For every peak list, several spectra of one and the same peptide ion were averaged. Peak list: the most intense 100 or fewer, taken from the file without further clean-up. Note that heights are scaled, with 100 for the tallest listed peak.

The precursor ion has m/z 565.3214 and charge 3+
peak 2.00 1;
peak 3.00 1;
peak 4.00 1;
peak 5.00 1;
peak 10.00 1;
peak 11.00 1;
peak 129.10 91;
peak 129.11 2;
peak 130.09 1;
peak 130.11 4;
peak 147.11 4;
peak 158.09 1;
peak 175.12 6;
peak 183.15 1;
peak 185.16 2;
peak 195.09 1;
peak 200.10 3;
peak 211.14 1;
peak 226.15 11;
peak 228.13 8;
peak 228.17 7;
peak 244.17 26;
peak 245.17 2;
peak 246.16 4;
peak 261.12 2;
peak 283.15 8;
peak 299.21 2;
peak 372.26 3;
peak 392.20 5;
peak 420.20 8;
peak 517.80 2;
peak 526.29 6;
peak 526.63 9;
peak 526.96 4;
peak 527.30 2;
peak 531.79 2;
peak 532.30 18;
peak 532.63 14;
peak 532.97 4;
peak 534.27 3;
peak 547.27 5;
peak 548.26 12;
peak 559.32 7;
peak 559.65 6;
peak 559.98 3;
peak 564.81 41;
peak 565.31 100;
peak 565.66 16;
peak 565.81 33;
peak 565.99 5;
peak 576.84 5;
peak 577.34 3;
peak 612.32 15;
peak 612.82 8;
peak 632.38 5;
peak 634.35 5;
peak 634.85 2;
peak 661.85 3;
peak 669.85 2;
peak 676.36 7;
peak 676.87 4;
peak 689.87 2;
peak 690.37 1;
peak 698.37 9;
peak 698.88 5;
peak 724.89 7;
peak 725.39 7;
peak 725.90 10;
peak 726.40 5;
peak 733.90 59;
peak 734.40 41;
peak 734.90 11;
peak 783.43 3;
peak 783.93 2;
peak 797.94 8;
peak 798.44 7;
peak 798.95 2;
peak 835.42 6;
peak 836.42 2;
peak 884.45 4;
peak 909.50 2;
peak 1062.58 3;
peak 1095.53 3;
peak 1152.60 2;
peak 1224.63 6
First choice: VKAQDVQRHPYKPK
Confidence: very strong
PTMs: none; Matched intensity: 55%; Protein: Large ribosomal subunit protein bL25 (rplY, P68919)
Ions assigned: 129.10: y1-H2O, 733.90: y12++, 734.40: y12++ M+1, 244.17: y2, 532.30: y13+++, 532.63: y13+++ M+1, 734.90: y12++ M+2, 226.15: y2-H2O, 725.90: b12++, 698.37: y11++, 797.94: y13++, 228.13: internal VQ, 798.44: y13++ M+1, 559.32: prec-H2O+++, 725.39: y12-NH3++, 228.17: b2, 724.89: y12-H2O++, 559.65: prec-H2O+++ M+1, 632.38: y5, 576.84: y9++, 726.40: b12++ M+1, 698.88: y11++ M+1, 634.35: y10++, 130.11: y1-H2O M+1, 147.11: y1, 532.97: y13+++ M+2, 372.26: y3, 577.34: y9++ M+1, 559.98: prec-H2O+++ M+2, 661.85: b11++, 1062.58: b9, 200.10: internal AQ, 531.79: b9++, 634.85: y10++ M+1, 245.17: y2 M+1, 261.12: internal PY, 299.21: b3, 798.95: y13++ M+2, 689.87: y11-NH3++, 129.11: R immonium, 211.14: b2-NH3, 690.37: y11-NH3++ M+1, 130.09: y1-NH3

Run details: The biological material was derived from Escherichia coli. Which fragmentation method? HCD.